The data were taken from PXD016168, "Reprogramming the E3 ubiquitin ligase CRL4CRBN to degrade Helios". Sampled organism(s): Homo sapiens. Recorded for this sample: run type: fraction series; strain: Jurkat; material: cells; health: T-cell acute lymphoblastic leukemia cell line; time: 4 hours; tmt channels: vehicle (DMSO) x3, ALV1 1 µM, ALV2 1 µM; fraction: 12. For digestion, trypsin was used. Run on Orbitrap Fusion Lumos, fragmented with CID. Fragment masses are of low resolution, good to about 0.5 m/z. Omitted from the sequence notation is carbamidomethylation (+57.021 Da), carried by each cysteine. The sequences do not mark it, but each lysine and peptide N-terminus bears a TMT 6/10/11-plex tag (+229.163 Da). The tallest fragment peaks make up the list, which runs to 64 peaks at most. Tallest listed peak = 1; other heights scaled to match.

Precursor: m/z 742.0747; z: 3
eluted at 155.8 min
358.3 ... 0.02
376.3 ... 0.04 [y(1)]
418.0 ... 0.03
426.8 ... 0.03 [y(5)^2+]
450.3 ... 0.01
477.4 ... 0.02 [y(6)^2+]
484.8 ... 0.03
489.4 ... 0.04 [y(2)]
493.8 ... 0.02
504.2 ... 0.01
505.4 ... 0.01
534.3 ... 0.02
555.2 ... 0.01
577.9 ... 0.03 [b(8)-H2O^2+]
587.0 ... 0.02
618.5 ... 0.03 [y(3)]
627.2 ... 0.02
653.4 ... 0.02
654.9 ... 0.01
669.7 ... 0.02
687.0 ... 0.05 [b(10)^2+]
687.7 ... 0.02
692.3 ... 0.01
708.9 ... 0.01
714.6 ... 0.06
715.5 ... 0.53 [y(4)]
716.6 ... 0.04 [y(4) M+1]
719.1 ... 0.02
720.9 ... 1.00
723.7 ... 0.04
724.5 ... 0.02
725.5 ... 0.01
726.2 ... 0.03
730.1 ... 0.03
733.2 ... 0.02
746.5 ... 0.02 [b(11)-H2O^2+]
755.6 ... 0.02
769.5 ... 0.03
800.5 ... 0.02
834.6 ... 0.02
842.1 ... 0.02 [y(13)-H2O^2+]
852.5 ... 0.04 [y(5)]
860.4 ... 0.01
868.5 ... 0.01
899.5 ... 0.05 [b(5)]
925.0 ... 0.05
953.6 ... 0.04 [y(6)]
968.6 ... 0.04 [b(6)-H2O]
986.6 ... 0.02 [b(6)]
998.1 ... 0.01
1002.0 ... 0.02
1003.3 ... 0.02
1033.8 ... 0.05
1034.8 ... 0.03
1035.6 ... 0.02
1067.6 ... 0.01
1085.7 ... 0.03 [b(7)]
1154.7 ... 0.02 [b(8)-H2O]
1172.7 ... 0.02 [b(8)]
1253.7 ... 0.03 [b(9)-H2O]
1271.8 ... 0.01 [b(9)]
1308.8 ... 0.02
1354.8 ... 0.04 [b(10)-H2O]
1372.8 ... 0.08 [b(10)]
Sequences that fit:
1. FM[Oxidation]EFVSVSVTHPELK, almost certain
PTMs: oxidation on M2
Calculated monoisotopic mass: 2223.2015 Da
Protein: Endoplasmic reticulum aminopeptidase 1 (ERAP1, Q9NZ08)
Taxon: Homo sapiens
Order not shown by the fragments: F1-V5